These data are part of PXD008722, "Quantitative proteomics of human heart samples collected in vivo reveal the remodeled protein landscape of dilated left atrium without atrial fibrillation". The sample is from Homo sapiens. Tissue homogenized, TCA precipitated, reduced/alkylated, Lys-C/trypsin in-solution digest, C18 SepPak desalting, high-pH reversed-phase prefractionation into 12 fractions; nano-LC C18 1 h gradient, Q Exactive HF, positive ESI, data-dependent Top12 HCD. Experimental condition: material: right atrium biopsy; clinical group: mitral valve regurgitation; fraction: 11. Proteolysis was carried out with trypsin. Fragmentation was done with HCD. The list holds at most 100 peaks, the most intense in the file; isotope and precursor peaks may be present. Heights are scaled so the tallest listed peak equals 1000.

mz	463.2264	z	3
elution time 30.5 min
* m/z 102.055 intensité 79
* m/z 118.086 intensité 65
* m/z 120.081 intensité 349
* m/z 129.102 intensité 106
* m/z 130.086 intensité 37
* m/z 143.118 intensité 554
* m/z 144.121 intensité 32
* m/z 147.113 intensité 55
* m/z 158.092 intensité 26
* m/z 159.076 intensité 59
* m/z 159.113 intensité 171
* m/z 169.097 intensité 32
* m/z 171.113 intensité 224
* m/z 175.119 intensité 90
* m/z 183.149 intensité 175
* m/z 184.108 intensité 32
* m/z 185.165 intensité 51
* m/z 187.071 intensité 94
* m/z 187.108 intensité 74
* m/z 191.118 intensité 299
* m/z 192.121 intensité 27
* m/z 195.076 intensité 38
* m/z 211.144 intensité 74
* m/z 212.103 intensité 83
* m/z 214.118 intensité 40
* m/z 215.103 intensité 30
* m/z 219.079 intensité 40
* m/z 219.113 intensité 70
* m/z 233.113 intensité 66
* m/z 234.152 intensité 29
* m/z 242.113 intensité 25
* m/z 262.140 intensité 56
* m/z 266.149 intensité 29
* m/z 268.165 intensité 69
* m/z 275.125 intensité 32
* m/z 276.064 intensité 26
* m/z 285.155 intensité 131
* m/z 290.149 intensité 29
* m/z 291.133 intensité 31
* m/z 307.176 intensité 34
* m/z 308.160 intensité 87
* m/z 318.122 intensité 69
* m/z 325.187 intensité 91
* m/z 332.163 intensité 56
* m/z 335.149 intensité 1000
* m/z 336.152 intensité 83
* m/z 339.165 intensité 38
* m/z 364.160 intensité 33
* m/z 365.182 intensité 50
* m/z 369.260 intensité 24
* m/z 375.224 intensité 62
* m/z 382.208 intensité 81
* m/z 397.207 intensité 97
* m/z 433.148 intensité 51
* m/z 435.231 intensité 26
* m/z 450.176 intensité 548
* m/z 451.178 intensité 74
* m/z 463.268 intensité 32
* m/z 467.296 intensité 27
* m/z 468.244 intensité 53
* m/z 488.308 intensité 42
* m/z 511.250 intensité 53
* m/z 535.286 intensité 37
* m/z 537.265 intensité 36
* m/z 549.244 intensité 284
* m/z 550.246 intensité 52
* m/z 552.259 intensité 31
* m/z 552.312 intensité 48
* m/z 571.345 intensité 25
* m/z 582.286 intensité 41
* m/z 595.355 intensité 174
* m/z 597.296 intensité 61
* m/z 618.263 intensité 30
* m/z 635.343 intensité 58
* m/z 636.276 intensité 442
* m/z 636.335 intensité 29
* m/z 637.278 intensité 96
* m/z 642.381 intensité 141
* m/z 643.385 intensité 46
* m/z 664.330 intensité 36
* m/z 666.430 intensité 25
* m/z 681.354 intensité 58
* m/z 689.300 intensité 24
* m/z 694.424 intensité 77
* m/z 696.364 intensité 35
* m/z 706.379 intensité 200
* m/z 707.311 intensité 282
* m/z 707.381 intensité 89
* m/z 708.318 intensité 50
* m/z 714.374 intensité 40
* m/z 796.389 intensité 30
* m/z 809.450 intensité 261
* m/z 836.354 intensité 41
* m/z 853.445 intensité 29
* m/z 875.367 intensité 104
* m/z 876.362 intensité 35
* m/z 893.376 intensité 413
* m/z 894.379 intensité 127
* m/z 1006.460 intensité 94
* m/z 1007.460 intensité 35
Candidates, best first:
1. AVNPLGEASVDC[+57.0215]R | 99%
Monoisotopic mass: 1386.6562 Da; Precursor error: +0.9 ppm; Share of listed intensity explained: 67%; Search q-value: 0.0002; From protein: Myosin-binding protein H-like (MYBPHL, A2RUH7); Order not fixed by the main ion series: A1-V2
Peak assignments:
- immonium E, 102.055
- a2, 143.118
- a2 iso1, 144.121
- y1-NH3, 158.092
- AS internal, 159.076
- SV-CO internal, 159.113
- SV-H2O internal, 169.097
- b2, 171.113
- y1, 175.119
- PL-CO internal, 183.149
- NP-CO internal, 184.108
- GE internal, 187.071
- SV internal, 187.108
- PL internal, 211.144
- NP internal, 212.103
- VN internal, 214.118
- VD internal, 215.103
- PLG internal, 268.165
- y4++, 275.125
- DC[+57.0215] internal, 276.064
- b3, 285.155
- y2-NH3, 318.122
- NPL internal, 325.187
- y2, 335.149
- y2 iso1, 336.152
- b4-NH3, 365.182
- b4, 382.208
- PLGE internal, 397.207
- y3-NH3, 433.148
- y3, 450.176
- y3 iso1, 451.178
- PLGEA internal, 468.244
- b6-NH3, 535.286
- y4, 549.244
- y4 iso1, 550.246
- y10++, 552.259
- b6, 552.312
- y5-H2O, 618.263
- y5, 636.276
- y5 iso1, 637.278
- b7-NH3, 664.330
- b7, 681.354
- y6-H2O, 689.300
- y6, 707.311
- y6 iso1, 708.318
- y7, 836.354
- y8-H2O, 875.367
- y8-H2O iso1, 876.362
- y8, 893.376
- y8 iso1, 894.379
- y9, 1006.460
- y9 iso1, 1007.460